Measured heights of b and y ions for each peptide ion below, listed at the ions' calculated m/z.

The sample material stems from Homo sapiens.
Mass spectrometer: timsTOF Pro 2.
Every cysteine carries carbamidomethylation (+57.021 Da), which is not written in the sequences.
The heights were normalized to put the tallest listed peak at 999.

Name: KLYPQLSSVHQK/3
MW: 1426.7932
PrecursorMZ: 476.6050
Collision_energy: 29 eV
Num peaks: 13
275.171 918 y2
405.250 816 b3
412.230 382 y3
502.302 147 b4
511.299 632 y4
598.331 999 y5
630.361 492 b5
685.363 816 y6
743.445 602 b6
798.447 272 y7
926.505 330 y8
1016.578 602 b9
1023.558 66 y9

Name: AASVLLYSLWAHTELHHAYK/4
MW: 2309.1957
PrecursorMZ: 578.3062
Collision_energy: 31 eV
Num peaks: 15
310.176 714 y2
329.182 75 b4
518.272 398 y4
568.286 759 y9^2
603.804 736 y10^2
655.331 541 y5
656.856 721 b12^2
696.844 999 y11^2
753.386 661 y12^2
796.902 571 y13^2
878.434 954 y14^2
934.976 901 y15^2
998.505 413 y8
1135.564 165 y9
1206.601 376 y10

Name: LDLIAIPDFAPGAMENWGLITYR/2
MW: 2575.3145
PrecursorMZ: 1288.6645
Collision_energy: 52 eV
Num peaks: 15
342.202 695 b3
439.230 799 y3
455.286 72 b4
526.324 999 b5
552.314 320 y4
639.408 863 b6
722.420 384 y6
851.487 591 b8
998.556 671 b9
1069.593 352 b10
1151.584 464 y9
1166.646 719 b11
1282.625 312 y10
1507.736 88 y13
1578.773 376 y14

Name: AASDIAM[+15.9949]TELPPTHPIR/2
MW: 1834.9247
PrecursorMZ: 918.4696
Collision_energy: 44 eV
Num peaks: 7
529.262 474 b6
676.297 999 b7
720.415 77 y6
817.468 749 y7
906.387 482 b9
1059.595 396 y9
1378.715 293 y12

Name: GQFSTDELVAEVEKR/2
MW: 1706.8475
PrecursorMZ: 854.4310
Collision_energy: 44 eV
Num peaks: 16
303.214 265 y2
333.156 171 b3
432.257 98 y3
531.325 389 y4
660.367 252 y5
731.405 999 y6
765.305 406 b7
830.473 666 y7
878.389 312 b8
943.557 201 y8
977.457 534 b9
1072.600 700 y9
1187.627 461 y10
1288.674 226 y11
1375.706 77 y12
1522.775 94 y13

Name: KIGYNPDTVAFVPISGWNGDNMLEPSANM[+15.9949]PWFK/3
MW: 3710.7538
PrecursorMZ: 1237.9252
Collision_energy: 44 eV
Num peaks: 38
547.260 387 y9^2
576.314 483 b5
577.313 421 y4
603.811 999 b11^2
611.782 325 y10^2
653.346 249 b12^2
701.872 363 b13^2
724.349 387 y5
758.414 349 b14^2
788.394 378 b7
801.930 392 b15^2
838.392 134 y6
889.441 291 b8
909.429 445 y7
923.480 521 b17^2
980.502 359 b18^2
988.510 282 b9
1055.462 291 y18^2
1059.547 469 b10
1066.526 311 b20^2
1093.514 707 y9
1098.978 401 y19^2
1204.046 311 y21^2
1206.615 373 b11
1222.556 287 y10
1245.610 325 b23^2
1253.580 239 y22^2
1305.684 354 b12
1310.131 291 b24^2
1327.114 249 y23^2
1335.640 153 y11
1362.633 48 y24^2
1437.692 215 b27^2
1494.714 43 b28^2
1515.821 215 b14
1568.231 392 b29^2
1568.731 277 y28^2
1602.853 182 b15

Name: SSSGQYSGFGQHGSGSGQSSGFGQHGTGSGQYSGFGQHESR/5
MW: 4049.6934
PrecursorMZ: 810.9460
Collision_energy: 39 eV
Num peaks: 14
447.183 999 b5
502.731 723 y9^2
584.263 447 y10^2
648.292 67 y11^2
713.333 723 y6
799.353 67 y15^2
827.864 924 y16^2
896.393 671 y17^2
917.422 328 y8
988.933 67 y19^2
1004.454 343 y9
1178.010 380 y23^2
1414.604 67 y29^2
1483.133 567 y30^2

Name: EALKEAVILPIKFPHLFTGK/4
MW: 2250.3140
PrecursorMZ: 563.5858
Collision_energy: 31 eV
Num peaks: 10
452.250 222 y4
537.808 721 y9^2
565.334 860 y5
594.350 823 y10^2
642.346 999 b6
642.877 740 y11^2
741.414 574 b7
799.446 971 y7
854.498 370 b8
946.515 426 y8